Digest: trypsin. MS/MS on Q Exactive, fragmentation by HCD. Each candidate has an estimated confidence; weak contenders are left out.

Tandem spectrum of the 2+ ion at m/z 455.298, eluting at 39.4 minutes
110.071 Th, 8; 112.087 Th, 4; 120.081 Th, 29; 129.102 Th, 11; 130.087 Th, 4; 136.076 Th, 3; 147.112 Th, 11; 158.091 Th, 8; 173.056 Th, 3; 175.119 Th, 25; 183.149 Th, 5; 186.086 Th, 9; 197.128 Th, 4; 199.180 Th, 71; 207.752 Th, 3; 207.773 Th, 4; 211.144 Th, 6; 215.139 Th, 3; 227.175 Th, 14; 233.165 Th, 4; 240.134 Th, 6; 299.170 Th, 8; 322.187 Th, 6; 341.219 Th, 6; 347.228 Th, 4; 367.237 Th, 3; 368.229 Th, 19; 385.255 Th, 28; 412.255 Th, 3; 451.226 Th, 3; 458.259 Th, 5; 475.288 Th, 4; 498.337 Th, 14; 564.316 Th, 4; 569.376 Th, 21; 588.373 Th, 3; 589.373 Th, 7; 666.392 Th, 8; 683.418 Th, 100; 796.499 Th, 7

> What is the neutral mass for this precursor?
By the relation M = (m/z − 1.00728) × 2, M is 908.581 Da.

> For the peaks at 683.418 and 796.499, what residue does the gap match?
The separation is 113.081, consistent with leucine or isoleucine (L/I) at residue mass 113.084.

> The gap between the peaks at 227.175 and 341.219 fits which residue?
Here the gap is 114.044, a match for asparagine (N) with its residue mass of 114.043.

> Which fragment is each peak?
112.09 imm R-17, 158.09 y1-17, 175.12 y1, 183.15 internal-LP-28, 186.09 internal-NA, 199.18 a2, 211.14 internal-LP, 227.18 b2, 299.17 internal-INA, 341.22 b3, 368.23 y3-17, 385.26 y3, 412.26 b4, 498.34 y4, 569.38 y5, 666.39 y6-17, 683.42 y6, 796.50 y7

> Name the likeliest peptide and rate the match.
LINALPLR (prob. 0.99)

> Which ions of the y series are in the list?
y1, y3, y4, y5, y6 and y7.

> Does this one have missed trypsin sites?
Missed cleavages: none.

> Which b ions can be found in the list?
b2, b3 and b4.